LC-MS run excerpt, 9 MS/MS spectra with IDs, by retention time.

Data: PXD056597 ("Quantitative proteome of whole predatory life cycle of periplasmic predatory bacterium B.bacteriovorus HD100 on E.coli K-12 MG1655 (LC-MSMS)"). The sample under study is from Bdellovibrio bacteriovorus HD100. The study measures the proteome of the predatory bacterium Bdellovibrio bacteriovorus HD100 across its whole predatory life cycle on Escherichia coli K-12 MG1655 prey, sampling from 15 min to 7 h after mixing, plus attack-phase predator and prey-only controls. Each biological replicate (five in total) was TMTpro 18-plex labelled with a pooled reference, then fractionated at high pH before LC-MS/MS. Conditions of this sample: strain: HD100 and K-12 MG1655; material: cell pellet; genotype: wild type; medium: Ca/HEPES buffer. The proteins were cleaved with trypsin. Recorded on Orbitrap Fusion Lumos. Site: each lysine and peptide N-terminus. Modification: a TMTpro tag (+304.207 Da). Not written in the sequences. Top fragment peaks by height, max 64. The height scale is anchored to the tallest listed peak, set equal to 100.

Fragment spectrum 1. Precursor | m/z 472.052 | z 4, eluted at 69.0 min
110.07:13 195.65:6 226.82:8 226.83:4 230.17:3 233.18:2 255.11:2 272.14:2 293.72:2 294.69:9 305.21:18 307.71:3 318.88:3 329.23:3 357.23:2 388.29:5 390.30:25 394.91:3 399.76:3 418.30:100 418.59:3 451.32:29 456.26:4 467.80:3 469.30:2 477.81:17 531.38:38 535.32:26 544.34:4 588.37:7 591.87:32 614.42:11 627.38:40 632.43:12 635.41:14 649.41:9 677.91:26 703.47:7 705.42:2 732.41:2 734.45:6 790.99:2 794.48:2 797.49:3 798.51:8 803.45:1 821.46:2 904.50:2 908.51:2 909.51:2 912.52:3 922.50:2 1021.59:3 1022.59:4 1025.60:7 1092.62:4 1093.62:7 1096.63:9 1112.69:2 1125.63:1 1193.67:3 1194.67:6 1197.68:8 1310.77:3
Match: ILTAIDRPLHK, firm
Annotated peaks:
  110.07 Imm-H
  272.14 DR internal
  294.69 y2^2
  305.21 intact tag
  318.88 y5^3
  390.30 a1
  394.91 y7^3
  399.76 y4^2
  418.30 b1
  418.59 y8^3
  451.32 y1
  456.26 AIDR internal
  467.80 prec-17^4
  469.30 y5-17^2
  477.81 y5^2
  531.38 b2
  535.32 y6^2
  544.34 b7^2
  588.37 y2
  591.87 y7^2
  614.42 b3-18
  627.38 y8^2
  632.43 b3
  649.41 b9^2
  677.91 y9^2
  703.47 b4
  734.45 y10^2
  798.51 y4

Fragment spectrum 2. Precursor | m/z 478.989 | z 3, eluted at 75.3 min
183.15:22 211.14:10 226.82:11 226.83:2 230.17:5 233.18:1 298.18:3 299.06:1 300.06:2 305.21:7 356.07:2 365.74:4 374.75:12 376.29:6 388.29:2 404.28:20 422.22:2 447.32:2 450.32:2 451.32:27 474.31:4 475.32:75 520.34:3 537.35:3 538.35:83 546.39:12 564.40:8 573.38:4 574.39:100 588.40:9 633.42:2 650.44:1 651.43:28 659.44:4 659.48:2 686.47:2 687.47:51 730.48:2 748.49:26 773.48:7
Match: VAVLPLSK, firm
Annotated peaks:
  183.15 LP-28 internal
  211.14 LP internal
  298.18 PLS internal
  305.21 intact tag
  365.74 y4-18^2
  374.75 y4^2
  376.29 a1
  404.28 b1
  447.32 a2
  451.32 y1
  475.32 b2
  520.34 y2-18
  538.35 y2
  546.39 a3
  574.39 b3
  633.42 y3-18
  651.43 y3
  659.48 a4
  687.47 b4
  730.48 y4-18
  748.49 y4

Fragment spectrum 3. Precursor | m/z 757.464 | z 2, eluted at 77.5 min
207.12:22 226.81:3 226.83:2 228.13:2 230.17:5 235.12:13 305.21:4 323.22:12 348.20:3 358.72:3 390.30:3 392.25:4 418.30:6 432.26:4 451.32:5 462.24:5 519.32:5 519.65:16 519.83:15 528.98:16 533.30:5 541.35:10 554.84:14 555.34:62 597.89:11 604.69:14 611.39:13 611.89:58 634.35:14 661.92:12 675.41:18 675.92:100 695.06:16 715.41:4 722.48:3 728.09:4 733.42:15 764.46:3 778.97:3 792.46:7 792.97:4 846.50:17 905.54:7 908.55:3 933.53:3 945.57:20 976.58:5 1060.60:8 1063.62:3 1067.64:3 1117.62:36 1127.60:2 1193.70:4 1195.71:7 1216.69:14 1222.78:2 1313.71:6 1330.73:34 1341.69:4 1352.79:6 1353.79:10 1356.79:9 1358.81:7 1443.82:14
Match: SLTWLASK, good
Annotated peaks:
  305.21 intact tag
  392.25 b1
  451.32 y1
  722.48 y4
  764.46 a4
  792.46 b4
  905.54 b5
  908.55 y5
  976.58 b6
  1063.62 b7

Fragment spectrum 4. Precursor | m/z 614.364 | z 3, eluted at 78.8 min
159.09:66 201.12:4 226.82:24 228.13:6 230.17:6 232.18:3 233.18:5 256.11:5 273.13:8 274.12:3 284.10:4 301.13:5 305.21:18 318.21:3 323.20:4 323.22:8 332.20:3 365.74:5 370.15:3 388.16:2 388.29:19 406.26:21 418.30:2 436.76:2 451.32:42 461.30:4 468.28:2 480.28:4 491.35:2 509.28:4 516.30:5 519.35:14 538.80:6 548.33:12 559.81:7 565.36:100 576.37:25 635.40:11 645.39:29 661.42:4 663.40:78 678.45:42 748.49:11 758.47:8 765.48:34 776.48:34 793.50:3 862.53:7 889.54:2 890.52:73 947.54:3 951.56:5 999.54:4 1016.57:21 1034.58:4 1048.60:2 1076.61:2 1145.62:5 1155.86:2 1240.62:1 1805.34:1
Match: TLGSINWSLNK, firm
Annotated peaks:
  159.09 Imm-W
  201.12 SI internal
  228.13 IN internal
  256.11 WS-18 internal
  273.13 NW-28 internal
  274.12 WS internal
  301.13 NW internal
  305.21 intact tag
  370.15 NWS-18 internal
  388.16 NWS internal
  406.26 b1
  451.32 y1
  491.35 a2
  519.35 b2
  548.33 y2-17
  565.36 y2
  576.37 b3
  635.40 a4
  645.39 b4-18
  661.42 y3-17
  663.40 b4
  678.45 y3
  748.49 a5
  758.47 b5-18
  765.48 y4
  776.48 b5
  862.53 a6
  890.52 b6
  951.56 y5
  1076.61 b7
  1145.62 b8-18

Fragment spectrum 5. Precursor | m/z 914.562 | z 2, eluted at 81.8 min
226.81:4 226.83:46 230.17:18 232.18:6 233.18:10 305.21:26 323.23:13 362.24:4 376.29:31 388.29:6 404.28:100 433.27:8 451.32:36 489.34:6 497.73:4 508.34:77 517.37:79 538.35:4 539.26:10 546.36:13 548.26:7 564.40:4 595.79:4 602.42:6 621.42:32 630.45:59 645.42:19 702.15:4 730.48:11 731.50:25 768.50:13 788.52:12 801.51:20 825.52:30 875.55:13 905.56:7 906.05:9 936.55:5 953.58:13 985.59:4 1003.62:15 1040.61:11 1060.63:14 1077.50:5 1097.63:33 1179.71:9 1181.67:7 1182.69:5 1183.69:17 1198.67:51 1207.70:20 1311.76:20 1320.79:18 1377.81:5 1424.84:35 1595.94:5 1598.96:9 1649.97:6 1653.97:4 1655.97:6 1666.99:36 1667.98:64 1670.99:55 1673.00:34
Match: VLITGSQGFLGK, firm
Annotated peaks:
  305.21 intact tag
  376.29 a1
  404.28 b1
  451.32 y1
  508.34 y2
  517.37 b2
  621.42 y3
  630.45 b3
  731.50 b4
  768.50 y4
  788.52 b5
  825.52 y5
  875.55 b6
  905.56 prec-18^2
  906.05 prec-17^2
  936.55 y6-17
  953.58 y6
  1003.62 b7
  1040.61 y7
  1060.63 b8
  1097.63 y8
  1179.71 a9
  1198.67 y9
  1207.70 b9
  1311.76 y10
  1320.79 b10
  1377.81 b11
  1424.84 y11

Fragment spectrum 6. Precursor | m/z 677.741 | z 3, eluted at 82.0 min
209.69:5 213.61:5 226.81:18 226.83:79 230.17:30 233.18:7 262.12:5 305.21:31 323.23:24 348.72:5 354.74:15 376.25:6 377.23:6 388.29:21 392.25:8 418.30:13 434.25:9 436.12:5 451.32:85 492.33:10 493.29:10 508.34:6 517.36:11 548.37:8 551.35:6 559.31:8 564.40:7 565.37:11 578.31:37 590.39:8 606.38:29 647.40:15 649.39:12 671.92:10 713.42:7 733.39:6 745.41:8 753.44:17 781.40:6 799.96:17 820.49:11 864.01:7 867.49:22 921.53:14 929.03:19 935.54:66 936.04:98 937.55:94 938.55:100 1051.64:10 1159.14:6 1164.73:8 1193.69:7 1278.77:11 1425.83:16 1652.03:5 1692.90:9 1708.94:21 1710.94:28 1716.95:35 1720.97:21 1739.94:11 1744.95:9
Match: STLFNIITETRK, firm
Annotated peaks:
  305.21 intact tag
  354.74 y3^2
  392.25 b1
  451.32 y1
  493.29 b2
  590.39 y2-17
  606.38 b3
  713.42 y9^2
  753.44 b4
  820.49 y11^2
  867.49 b5
  921.53 y5-17
  938.55 y5
  1051.64 y6
  1164.73 y7
  1278.77 y8
  1425.83 y9

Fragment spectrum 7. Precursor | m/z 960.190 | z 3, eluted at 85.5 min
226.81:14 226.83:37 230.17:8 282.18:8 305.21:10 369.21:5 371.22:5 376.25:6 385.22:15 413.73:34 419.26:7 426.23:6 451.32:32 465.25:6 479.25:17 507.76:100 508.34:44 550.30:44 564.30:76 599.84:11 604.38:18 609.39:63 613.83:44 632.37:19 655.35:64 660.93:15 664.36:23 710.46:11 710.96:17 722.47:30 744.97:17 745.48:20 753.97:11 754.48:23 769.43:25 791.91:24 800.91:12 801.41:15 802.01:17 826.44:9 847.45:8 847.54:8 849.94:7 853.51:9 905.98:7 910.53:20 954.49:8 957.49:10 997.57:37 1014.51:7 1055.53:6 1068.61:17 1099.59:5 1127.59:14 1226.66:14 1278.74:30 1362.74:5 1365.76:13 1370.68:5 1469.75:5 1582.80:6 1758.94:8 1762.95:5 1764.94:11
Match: AQQHGMGLVTWSPLASGMLTGK, firm
Annotated peaks:
  282.18 PLA internal
  305.21 intact tag
  369.21 SPLA internal
  376.25 b1
  385.22 b4^2
  413.73 b5^2
  426.23 PLASG internal
  451.32 y1
  479.25 b6^2
  507.76 b7^2
  508.34 y2
  564.30 b8^2
  609.39 y3
  613.83 b9^2
  632.37 b3
  655.35 b10-18^2
  664.36 b10^2
  722.47 y4
  769.43 b4
  791.91 b12-18^2
  800.91 b12^2
  801.41 b12^2 13C
  826.44 b5
  853.51 y5
  905.98 b14^2
  910.53 y6
  957.49 b6
  997.57 y7
  1014.51 b7
  1068.61 y8
  1099.59 a8
  1127.59 b8
  1226.66 b9
  1278.74 y10
  1365.76 y11
  1582.80 b12-18

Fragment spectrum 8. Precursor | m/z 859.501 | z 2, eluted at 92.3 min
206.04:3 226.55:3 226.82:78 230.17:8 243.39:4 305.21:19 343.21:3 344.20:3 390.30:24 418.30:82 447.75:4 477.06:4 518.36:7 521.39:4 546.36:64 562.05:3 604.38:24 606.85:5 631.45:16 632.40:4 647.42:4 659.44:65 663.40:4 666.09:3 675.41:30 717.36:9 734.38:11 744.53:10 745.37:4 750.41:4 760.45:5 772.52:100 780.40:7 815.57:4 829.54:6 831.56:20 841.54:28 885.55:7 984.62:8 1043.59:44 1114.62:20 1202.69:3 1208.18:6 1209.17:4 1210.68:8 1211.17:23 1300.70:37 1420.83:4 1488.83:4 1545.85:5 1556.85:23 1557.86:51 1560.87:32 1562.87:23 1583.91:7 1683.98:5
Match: LWAPLVPVFSER, good
Annotated peaks:
  305.21 intact tag
  344.20 PVF internal
  390.30 a1
  418.30 b1
  604.38 b2
  647.42 a3
  675.41 b3
  717.36 y6-17
  734.38 y6
  885.55 b5
  984.62 b6
  1043.59 y9
  1114.62 y10
  1300.70 y11

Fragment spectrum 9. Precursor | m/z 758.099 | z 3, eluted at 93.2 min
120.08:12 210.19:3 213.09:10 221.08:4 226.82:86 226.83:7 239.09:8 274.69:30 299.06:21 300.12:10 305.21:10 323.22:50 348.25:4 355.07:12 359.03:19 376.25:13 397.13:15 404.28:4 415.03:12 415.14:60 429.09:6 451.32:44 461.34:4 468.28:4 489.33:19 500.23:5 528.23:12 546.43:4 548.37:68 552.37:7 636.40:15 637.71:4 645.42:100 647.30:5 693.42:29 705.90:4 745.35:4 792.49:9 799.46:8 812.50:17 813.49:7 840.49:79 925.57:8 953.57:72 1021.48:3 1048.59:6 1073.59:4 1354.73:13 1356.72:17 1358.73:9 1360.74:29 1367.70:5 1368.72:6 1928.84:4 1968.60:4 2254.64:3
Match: AIFGFIPDSDLFPPK, firm
Annotated peaks:
  120.08 Imm-F
  213.09 PD internal
  274.69 y2^2
  300.12 PDS internal
  305.21 intact tag
  323.22 y3^2
  348.25 a1
  376.25 b1
  415.14 PDSD internal
  451.32 y1
  461.34 a2
  489.33 b2
  528.23 PDSDL internal
  548.37 y2
  636.40 b3
  645.42 y3
  693.42 b4
  792.49 y4
  812.50 a5
  840.49 b5
  925.57 a6
  953.57 b6
  1367.70 b10